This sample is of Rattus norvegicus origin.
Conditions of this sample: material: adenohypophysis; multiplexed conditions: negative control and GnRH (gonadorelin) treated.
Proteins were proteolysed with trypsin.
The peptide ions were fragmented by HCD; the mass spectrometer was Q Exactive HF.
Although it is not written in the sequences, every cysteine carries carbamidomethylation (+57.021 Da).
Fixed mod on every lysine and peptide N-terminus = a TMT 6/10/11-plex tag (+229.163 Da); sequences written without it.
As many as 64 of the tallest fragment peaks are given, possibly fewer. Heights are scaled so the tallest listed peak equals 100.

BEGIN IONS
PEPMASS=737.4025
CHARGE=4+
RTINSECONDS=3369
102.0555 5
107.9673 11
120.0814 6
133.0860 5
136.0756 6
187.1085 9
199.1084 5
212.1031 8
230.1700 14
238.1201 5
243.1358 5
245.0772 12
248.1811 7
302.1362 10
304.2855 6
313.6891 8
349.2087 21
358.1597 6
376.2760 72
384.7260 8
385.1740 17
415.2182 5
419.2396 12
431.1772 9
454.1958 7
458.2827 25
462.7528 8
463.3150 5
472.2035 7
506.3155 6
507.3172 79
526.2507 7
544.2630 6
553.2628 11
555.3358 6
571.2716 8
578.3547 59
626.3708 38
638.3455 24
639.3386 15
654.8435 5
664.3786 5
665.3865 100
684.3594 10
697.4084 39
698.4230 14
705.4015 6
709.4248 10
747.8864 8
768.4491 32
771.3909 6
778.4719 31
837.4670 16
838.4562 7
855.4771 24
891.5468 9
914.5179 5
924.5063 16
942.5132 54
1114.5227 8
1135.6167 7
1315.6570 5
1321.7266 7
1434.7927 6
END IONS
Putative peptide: LDPAAASSPTGESVISVDELISAMK [99%]
Calculated monoisotopic mass: 2945.5673 Da | Protein: Mitochondrial proton/calcium exchanger protein (Letm1, Q5XIN6) | Protein's organism: Rattus norvegicus | Precursor neutral mass: 2945.581 Da
Ions assigned:
665.3865  y4
507.3172  y2
376.2760  y1
578.3547  y3
942.5132  b8
697.4084  b5
626.3708  b4
768.4491  b6
778.4719  y5
458.2827  b2
855.4771  b7
385.1740  int(PTGE)
837.4670  b7-H2O
924.5063  b8-H2O
230.1700  tag ion
245.0772  int(DE)
302.1362  int(SVD)
891.5468  y6
187.1085  int(SV)
431.1772  int(SVDE)
571.2716  int(PTGESV)
1321.7266  y10
1135.6167  y8
472.2035  int(PTGES)
358.1597  int(DEL)
555.3358  b3
102.0555  Imm-E
415.2182  int(ISVD)
199.1084  int(PT)
243.1358  int(EL)
914.5179  a8